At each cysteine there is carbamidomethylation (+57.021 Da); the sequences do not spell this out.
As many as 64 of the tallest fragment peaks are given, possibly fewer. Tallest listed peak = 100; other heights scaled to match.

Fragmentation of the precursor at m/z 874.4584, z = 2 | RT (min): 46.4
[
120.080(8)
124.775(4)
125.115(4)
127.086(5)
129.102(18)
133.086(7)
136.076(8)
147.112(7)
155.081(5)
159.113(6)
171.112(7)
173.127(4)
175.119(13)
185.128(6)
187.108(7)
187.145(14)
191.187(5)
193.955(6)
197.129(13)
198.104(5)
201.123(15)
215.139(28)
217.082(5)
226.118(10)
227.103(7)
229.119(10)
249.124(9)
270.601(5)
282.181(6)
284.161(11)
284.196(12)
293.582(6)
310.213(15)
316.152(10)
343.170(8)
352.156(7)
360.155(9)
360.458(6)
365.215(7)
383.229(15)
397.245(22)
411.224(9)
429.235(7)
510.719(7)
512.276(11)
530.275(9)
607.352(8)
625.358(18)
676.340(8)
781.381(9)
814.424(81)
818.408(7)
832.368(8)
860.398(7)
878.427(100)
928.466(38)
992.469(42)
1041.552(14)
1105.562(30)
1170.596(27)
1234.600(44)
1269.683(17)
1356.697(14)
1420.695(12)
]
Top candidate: LTLSVELNPGMTAM(ox)VR
Probability correct: 0.50
Competing matches: LTLSVELNPGM(ox)TAMVR (0.45)
Too few site-determining ions to place the modification firmly.
From protein: Endosialidase (ANACAC_02762, B0MGP3)
Location: 118-133
Organism: Anaerostipes caccae
Assigned peaks (best match): 127.09: internal-PG-CO, 155.08: internal-PG, 159.11: internal-SV-CO, 175.12: y1, 187.11: internal-SV, 187.15: a2, 197.13: b2-H2O, 201.12: internal-LS, 215.14: b2, 229.12: internal-VE, 310.21: b3-H2O, 316.15: internal-SVE, 397.25: b4-H2O, 429.24: internal-LSVE, 625.36: b6-H2O, 781.38: y7, 814.42: y8-CH4SO, 860.40: y8-H2O, 878.43: y8, 928.47: y9-CH4SO, 992.47: y9, 1041.55: y10-CH4SO, 1105.56: y10, 1170.60: y11-CH4SO, 1234.60: y11, 1356.70: y13-CH4SO, 1420.70: y13

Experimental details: Species listed for the study: Anaerostipes caccae and Pseudoramibacter alactolyticus. Conditions of this sample: material: cells; time: mid-exponential phase. The proteins underwent trypsin digestion. Run on Q Exactive, fragmented with HCD.